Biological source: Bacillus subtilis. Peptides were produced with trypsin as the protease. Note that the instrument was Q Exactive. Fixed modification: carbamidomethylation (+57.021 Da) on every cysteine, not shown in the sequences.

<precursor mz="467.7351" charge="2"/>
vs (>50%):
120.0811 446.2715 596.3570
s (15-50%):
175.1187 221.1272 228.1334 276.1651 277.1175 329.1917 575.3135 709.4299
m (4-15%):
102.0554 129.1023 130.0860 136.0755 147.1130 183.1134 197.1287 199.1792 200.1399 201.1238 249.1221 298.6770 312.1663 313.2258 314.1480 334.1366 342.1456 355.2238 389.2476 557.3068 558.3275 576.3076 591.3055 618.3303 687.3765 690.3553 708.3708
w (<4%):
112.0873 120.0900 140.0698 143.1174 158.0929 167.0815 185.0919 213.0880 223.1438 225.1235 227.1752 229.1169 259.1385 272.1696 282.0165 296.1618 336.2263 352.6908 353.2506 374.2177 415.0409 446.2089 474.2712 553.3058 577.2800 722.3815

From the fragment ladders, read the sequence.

Charge 2+ and m/z 467.7351 put the neutral mass of the precursor at 933.456 Da.

y ladder as read from the C-terminus, with water plus a proton (19.018) as the base:
y1 175.1187: +156.1009 = R
y2 276.1651: +101.0464 = T
y3 389.2476: +113.0825 = L/I
y4 446.2715: +57.0239 = G
y5 575.3135: +129.0420 = E
y6 722.3815: +147.0680 = F
MH+ exceeds the last y ion by 212.08, corresponding to possibly D + P (order not shown)

Result: <gap 212.08>FEGLTR, incomplete where a mass is shown. L stands for leucine or isoleucine, which have the same mass.

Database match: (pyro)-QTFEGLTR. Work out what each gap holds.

212.08 Da is (pyro)-QT, whose residues add up to 212.080.
Whole peptide: calculated 933.456 Da, measured 933.456.

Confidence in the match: 0.99
Fragment annotation:
* 102.0554 = immonium E
* 112.0873 = immonium R-NH3
* 120.0811 = immonium F
* 158.0929 = y1-NH3
* 175.1187 = y1
* 185.0919 = a2
* 213.0880 = b2
* 259.1385 = y2-NH3
* 276.1651 = y2
* 334.1366 = int(FEG)
* 342.1456 = b3-H2O
* 352.6908 = y6-H2O++
* 389.2476 = y3
* 446.2715 = y4
* 557.3068 = y5-H2O
* 575.3135 = y5
* 722.3815 = y6